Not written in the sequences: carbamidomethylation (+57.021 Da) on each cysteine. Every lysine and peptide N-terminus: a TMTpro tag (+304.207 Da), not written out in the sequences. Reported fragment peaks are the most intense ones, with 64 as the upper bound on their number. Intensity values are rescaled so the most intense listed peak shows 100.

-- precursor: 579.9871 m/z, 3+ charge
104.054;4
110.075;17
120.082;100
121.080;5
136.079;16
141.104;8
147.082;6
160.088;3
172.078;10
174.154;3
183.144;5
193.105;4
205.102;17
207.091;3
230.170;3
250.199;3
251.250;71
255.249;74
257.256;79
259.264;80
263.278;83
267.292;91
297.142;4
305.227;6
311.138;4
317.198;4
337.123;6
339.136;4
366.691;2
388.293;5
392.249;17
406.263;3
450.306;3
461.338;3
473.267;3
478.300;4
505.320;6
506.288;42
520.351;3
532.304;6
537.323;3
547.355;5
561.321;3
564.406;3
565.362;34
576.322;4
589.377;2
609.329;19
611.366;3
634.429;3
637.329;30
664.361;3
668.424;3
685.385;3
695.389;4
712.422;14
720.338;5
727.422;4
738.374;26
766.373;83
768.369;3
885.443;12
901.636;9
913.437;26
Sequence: SNMEFLFNK
Assignment confidence: 0.99
Monoisotopic mass: 1736.9417 Da; Precursor error: -1.3 ppm; Share of listed intensity explained: 37%; Bond coverage: 7 of 8; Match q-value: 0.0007; Order not shown by the fragments: N8-K9
Fragment annotation:
104.054;4 [M immonium]
110.075;17 [?]
120.082;100 [F immonium]
121.080;5 [?]
136.079;16 [?]
141.104;8 [?]
147.082;6 [?]
160.088;3 [?]
172.078;10 [?]
174.154;3 [?]
183.144;5 [?]
193.105;4 [?]
205.102;17 [?]
207.091;3 [?]
230.170;3 [?]
250.199;3 [?]
251.250;71 [?]
255.249;74 [?]
257.256;79 [?]
259.264;80 [?]
263.278;83 [?]
267.292;91 [?]
297.142;4 [?]
305.227;6 [?]
311.138;4 [?]
317.198;4 [?]
337.123;6 [?]
339.136;4 [?]
366.691;2 [?]
388.293;5 [?]
392.249;17 [b1]
406.263;3 [?]
450.306;3 [?]
461.338;3 [?]
473.267;3 [?]
478.300;4 [a2]
505.320;6 [?]
506.288;42 [b2]
520.351;3 [?]
532.304;6 [?]
537.323;3 [?]
547.355;5 [y2-18]
561.321;3 [?]
564.406;3 [?]
565.362;34 [y2]
576.322;4 [?]
589.377;2 [?]
609.329;19 [a3]
611.366;3 [?]
634.429;3 [?]
637.329;30 [b3]
664.361;3 [?]
668.424;3 [?]
685.385;3 [?]
695.389;4 [?]
712.422;14 [y3]
720.338;5 [?]
727.422;4 [?]
738.374;26 [a4]
766.373;83 [b4]
768.369;3 [?]
885.443;12 [a5]
901.636;9 [?]
913.437;26 [b5]

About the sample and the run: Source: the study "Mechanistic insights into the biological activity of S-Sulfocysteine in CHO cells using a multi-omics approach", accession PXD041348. This sample is of Cricetulus griseus origin. Sample conditions: run type: fraction series; strain: CHO-K1 GS; material: cells; extract: tryptic peptides, high pH reversed-phase fraction; fraction: fraction 4. Protease for the digest: trypsin. The mass spectrometer was timsTOF Pro.